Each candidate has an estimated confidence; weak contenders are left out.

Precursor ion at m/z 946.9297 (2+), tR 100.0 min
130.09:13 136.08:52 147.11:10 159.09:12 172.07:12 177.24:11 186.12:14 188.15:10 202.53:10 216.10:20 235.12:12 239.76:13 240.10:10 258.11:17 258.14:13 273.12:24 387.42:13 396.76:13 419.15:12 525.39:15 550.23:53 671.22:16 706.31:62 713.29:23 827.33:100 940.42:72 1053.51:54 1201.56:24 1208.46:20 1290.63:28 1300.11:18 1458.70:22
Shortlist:
1. TNGYEQFIINYC[Carbamidomethyl]NEK | 99%
Modifications: carbamidomethylation on C12; Elemental formula: C83H121N21O28S; Theoretical neutral mass: 1891.8411 Da; Error: +2.0 ppm; Intensity explained: 61%; Backbone bonds with an ion: 8 of 14; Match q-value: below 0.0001; Protein match: MYO1 (MEDL_47296, A0A8S3TTT4); Protein positions: 144-158; Taxon: Mytilus edulis; Precursor neutral mass: 1891.845 Da
Peaks accounted for: 827.33 y6, 940.42 y7, 1053.51 y8, 550.23 y4, 136.08 imm(Y), 273.12 b3, 713.29 y5, 216.10 b2, 258.11 EQ internal, 258.14 y2-18, 130.09 y1-17, 419.15 b4-17, 172.07 NG internal, 240.10 EQ-18 internal, 147.11 y1

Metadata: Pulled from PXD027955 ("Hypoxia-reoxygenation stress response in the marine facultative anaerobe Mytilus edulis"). The specimen is from Mytilus edulis. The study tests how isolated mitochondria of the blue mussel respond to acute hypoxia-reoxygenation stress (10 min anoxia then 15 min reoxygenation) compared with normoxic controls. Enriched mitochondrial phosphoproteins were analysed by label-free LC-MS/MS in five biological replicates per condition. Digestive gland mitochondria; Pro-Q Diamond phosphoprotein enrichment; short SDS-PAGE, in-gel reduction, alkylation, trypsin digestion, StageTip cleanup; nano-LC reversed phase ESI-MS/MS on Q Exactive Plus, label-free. Experimental condition: material: digestive gland mitochondria; extract: phosphoprotein enrichment; treatment: normoxic control. Protein digestion was performed with trypsin.